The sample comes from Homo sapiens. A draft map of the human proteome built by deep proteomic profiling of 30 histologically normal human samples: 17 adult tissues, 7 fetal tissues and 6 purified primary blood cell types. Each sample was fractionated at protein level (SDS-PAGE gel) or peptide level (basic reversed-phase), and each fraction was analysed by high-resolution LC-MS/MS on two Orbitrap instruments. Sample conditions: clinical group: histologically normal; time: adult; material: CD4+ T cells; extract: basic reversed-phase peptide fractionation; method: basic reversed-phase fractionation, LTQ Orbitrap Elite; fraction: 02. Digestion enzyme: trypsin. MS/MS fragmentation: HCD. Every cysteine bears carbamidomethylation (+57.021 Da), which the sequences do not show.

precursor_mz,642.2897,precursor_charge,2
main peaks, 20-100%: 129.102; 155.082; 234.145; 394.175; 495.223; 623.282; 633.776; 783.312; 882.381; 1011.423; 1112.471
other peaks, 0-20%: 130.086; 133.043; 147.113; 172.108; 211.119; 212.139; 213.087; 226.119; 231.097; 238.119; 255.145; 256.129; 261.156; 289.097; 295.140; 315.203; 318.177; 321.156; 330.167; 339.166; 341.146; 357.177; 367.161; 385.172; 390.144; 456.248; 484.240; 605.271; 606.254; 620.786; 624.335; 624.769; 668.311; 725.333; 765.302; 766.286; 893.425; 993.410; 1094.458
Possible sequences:
* (carb)-KTEVCQTCSK	99%
Calculated mass: 1282.5646 Da; Explained intensity: 73%; Cleavages seen: 9 of 9; Protein match: Pre-mRNA-splicing factor RBM22 (RBM22, Q9NW64); Residues: 67-76; Order taken from the database: none
Matched peaks: y1-18 at 129.102, y1-17 at 130.086, immonium C(cam) at 133.043, y1 at 147.113, b1 at 172.108, int(TE-18) at 213.087, int(TE) at 231.097, y2 at 234.145, b2-18 at 255.145, b2-17 at 256.129, int(CQ) at 289.097, int(TEV) at 330.167, b3-17 at 385.172, int(CQT) at 390.144, y3 at 394.175, b4-17 at 484.240, y4 at 495.223, y5-18 at 605.271, y5-17 at 606.254, y5 at 623.282, prec-17(2+) at 633.776, y6-18 at 765.302, y6-17 at 766.286, y6 at 783.312, y7 at 882.381, y8-18 at 993.410, y8 at 1011.423, y9-18 at 1094.458, y9 at 1112.471